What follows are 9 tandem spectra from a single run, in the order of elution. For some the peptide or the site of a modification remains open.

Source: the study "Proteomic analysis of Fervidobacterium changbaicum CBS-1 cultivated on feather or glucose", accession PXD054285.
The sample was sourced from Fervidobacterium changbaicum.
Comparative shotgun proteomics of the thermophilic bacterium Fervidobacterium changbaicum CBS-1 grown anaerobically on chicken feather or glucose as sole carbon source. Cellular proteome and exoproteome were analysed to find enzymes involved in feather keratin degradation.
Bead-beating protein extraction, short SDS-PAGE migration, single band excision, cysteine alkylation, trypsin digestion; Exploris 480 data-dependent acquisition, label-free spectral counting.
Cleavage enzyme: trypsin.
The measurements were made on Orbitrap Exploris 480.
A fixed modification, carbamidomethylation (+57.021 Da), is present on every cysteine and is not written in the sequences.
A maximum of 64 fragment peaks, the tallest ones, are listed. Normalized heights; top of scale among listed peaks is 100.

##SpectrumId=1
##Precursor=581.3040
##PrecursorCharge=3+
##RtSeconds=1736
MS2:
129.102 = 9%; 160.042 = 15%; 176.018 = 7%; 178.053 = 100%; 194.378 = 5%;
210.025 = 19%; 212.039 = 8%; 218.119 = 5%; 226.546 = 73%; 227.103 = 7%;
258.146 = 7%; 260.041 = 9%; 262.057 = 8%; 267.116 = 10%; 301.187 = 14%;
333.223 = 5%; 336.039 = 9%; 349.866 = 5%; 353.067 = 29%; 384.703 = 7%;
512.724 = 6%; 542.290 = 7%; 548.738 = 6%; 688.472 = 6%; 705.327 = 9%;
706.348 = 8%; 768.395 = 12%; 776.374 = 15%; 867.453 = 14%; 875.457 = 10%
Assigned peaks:
ion	m/z
y(6)	705.327
y(7) +A	776.374
y(8) +V	875.457
b(5)	542.290
b(7) +PE	768.395
b(7)^2+	384.703
b(8) +V	867.453
y(1)-18	129.102
y(2)-18	258.146
Candidate peptides: {"KGEVQPEVVAAETQEK": 0.90}
Calculated mass: 1740.8894 Da | Error: +0.4 ppm | Backbone bonds with an ion: 5 of 15 | Stretches of unproven order: K1-Q5, P6-E7, A11-K16

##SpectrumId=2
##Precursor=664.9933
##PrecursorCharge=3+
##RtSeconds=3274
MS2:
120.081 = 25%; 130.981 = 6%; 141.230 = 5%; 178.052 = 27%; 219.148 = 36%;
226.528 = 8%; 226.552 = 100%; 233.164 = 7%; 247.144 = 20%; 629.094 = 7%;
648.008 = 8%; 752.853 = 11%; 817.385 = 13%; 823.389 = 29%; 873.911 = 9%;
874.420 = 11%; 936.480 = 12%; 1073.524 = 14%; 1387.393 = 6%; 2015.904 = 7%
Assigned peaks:
ion	m/z
y(7)	823.389
y(8) +L	936.480
y(9) +H	1073.524
y(13)^2+	752.853
y(14)^2+ +E	817.385
y(15)^2+ +I	873.911
b(2) +VF	247.144
a(2)	219.148
imm F	120.081
y(15)^2+ M+1	874.420
Candidate peptides: {"VFIETNSEHLGAEEVYR": 0.90}
Calculated mass: 1991.9589 Da | Error: -0.4 ppm | Backbone bonds with an ion: 6 of 16 | Stretches of unproven order: V1-F2, T5-E8, G11-R17

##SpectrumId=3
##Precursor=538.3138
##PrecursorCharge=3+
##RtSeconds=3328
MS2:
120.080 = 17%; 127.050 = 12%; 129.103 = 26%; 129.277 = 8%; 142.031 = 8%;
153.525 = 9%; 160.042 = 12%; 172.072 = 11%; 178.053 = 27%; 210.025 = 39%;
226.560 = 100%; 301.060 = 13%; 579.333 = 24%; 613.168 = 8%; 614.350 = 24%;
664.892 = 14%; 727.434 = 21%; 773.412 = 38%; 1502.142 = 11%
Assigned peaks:
ion	m/z
y(7)	773.412
b(6)	614.350
b(7) +I	727.434
y(1)-18	129.103
Candidate peptides: {"KVGESIIIGDNIQVK": 0.30, "KVGESILIGDNIQVK": 0.30}

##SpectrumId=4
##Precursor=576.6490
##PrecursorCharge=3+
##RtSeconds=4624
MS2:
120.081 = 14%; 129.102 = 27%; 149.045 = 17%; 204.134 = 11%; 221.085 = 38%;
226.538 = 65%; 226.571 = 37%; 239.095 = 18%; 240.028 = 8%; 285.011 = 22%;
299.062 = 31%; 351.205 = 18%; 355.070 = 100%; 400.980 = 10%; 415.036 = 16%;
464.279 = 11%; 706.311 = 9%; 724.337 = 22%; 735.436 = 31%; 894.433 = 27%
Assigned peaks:
ion	m/z
y(2) +GK	204.134
y(3) +F	351.205
y(4) +L	464.279
y(7) +SAL	735.436
b(7)	724.337
b(9) +LG	894.433
y(1)-18	129.102
b(7)-18	706.311
imm F	120.081
Candidate peptides: {"AVHEASELGVSALLFGK": 0.90}
Calculated mass: 1726.9254 Da | Error: -0.1 ppm | Backbone bonds with an ion: 6 of 16 | Stretches of unproven order: A1-E7, L8-G9, S11-L13, G16-K17

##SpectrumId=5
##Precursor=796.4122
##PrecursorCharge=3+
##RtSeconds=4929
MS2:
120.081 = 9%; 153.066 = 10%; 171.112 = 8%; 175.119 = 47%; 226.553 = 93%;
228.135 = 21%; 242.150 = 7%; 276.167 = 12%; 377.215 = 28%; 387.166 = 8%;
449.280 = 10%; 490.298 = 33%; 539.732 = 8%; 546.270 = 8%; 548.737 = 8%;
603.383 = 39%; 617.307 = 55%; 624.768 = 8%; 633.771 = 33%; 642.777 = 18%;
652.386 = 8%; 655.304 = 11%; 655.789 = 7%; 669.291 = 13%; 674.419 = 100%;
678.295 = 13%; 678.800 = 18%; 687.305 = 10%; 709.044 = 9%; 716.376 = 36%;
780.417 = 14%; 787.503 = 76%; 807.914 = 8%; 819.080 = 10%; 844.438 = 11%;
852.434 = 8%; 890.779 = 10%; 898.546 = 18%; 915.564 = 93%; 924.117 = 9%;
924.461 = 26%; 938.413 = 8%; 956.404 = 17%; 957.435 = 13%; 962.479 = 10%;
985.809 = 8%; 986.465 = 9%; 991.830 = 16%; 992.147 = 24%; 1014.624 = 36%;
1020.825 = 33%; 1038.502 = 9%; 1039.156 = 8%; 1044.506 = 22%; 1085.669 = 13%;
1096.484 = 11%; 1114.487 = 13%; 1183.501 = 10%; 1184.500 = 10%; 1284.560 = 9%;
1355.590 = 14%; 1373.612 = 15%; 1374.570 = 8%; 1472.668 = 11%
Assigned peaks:
ion	m/z
y(1) +R	175.119
y(2) +T	276.167
y(3) +T	377.215
y(4) +L	490.298
y(5) +L	603.383
y(6) +A	674.419
y(7) +I	787.503
y(8) +Q	915.564
y(9) +V	1014.624
y(10) +A	1085.669
b(8)	956.404
b(10) +TG	1114.487
b(13) +STA	1373.612
b(13)^2+	687.305
b(14) +V	1472.668
y(8)-18^2+	449.280
b(3)-18	387.166
b(10)-18^2+	548.737
b(11)-18	1183.501
b(12)-18	1284.560
b(12)-18^2+	642.777
b(13)-18	1355.590
b(13)-18^2+	678.295
int(AV)	171.112
int(VQ)	228.135
int(QI)	242.150
imm F	120.081
b(13)-18^2+ M+1	678.800
b(11)-18 M+1	1184.500
Candidate peptides: {"EFQIHDADTGSTAVQIALLTTR": 0.99}
Calculated mass: 2386.2129 Da | Error: +0.8 ppm | Backbone bonds with an ion: 12 of 21 | Stretches of unproven order: E1-D8, T9-G10, S11-T12

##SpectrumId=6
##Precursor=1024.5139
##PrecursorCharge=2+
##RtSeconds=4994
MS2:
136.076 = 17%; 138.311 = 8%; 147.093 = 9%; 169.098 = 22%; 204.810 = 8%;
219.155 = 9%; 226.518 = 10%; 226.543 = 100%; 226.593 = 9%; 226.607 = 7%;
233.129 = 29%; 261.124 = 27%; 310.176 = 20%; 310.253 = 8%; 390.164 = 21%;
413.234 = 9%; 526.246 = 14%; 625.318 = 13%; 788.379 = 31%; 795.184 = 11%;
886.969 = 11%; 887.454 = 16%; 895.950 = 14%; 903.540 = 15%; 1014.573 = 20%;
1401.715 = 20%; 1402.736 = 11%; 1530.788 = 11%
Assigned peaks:
ion	m/z
y(2) +YK	310.176
y(4) +TD	526.246
y(5) +V	625.318
y(6) +Y	788.379
y(7) +V	887.454
y(13)	1401.715
y(14) +E	1530.788
y(16)^2+ +PY	895.950
b(2)-18	169.098
int(PYE)	390.164
imm Y	136.076
Candidate peptides: {"VSAPYEGTGSLVVYVTDYK": 0.90}
Calculated mass: 2047.0150 Da | Error: -0.8 ppm | Backbone bonds with an ion: 8 of 18 | Stretches of unproven order: V1-A3, P4-Y5, G7-V12, T16-D17, Y18-K19

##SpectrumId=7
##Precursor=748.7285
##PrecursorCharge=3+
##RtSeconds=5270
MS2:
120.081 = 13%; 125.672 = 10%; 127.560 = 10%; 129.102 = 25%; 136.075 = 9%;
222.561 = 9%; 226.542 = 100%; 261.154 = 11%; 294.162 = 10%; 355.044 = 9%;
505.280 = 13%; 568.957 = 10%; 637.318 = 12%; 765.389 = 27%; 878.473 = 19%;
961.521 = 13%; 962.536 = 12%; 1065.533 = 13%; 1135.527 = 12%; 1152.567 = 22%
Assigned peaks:
ion	m/z
y(2) +NK	261.154
y(4) +ML	505.280
y(9)	1065.533
y(10) +S	1152.567
b(6)	637.318
b(7) +Q	765.389
b(8) +I	878.473
y(1)-18	129.102
y(10)-17	1135.527
b(9)-18	961.521
imm F	120.081
Candidate peptides: {"ITHGVEQITISGNFLEMLNK": 0.90}
Calculated mass: 2243.1620 Da | Error: +0.7 ppm | Backbone bonds with an ion: 7 of 19 | Stretches of unproven order: I1-E6, T9-I10, G12-E16, M17-L18, N19-K20

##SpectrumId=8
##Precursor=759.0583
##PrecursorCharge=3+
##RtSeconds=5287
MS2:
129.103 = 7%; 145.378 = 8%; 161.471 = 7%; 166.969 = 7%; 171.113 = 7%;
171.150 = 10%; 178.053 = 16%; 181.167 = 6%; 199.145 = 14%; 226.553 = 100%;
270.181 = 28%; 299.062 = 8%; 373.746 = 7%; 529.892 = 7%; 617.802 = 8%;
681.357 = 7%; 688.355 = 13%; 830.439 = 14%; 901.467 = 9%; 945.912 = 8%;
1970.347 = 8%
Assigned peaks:
ion	m/z
y(6)	688.355
y(8) +AA	830.439
y(9) +A	901.467
b(2) +VV	199.145
b(3) +A	270.181
a(2)	171.150
Candidate peptides: {"VVAVIGEIASSNSM(ox)AAAEIAEAR": 0.60}

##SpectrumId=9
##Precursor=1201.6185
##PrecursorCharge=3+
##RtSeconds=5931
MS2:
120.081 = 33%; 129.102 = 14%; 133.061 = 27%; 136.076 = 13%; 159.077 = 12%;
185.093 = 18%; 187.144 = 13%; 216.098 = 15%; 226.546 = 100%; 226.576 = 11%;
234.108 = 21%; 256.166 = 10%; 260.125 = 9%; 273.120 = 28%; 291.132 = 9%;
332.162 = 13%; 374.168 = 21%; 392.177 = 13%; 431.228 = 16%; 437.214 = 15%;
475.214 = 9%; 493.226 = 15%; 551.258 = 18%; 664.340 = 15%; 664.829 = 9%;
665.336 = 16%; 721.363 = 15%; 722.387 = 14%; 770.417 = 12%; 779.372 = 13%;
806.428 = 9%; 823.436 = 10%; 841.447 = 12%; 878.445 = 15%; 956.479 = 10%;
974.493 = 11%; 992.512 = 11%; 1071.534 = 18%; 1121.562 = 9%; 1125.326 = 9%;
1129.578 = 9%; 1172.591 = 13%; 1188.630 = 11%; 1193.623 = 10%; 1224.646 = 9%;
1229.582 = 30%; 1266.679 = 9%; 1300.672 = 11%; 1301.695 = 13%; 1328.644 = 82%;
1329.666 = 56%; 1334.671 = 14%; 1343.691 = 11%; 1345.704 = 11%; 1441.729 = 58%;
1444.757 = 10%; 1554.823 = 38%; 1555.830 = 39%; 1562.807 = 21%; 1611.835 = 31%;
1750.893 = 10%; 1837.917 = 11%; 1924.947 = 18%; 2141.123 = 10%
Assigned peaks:
ion	m/z
y(1) +N	133.061
y(2) +T	234.108
y(3) +G	291.132
y(4) +T	392.177
y(5) +T	493.226
y(24)^2+	1266.679
b(7)	770.417
b(8) +A	841.447
b(9) +D	956.479
b(12) +DTG	1229.582
b(13) +V	1328.644
b(13)^2+	664.829
b(14) +I	1441.729
b(14)^2+	721.363
b(15) +L	1554.823
b(16) +G	1611.835
b(16)^2+	806.428
b(21)	2141.123
b(29)^2+	1555.830
y(2)-18	216.098
y(3)-18	273.120
y(4)-18	374.168
y(5)-18	475.214
y(21)-17^2+	1129.578
b(4)-18	431.228
b(8)-18	823.436
a(2)	187.144
int(TG)	159.077
int(PS)	185.093
int(TTG)	260.125
int(PSF)	332.162
int(IHAD)	437.214
imm F	120.081
imm Y	136.076
Candidate peptides: {"TIAYAIHADDTGVILGPSFVVKPSVFYTFTTGTN": 0.90}
Calculated mass: 3601.8345 Da | Error: -0.2 ppm | Backbone bonds with an ion: 15 of 33 | Stretches of unproven order: T1-H7, T11-G12, P17-V21, K22-F29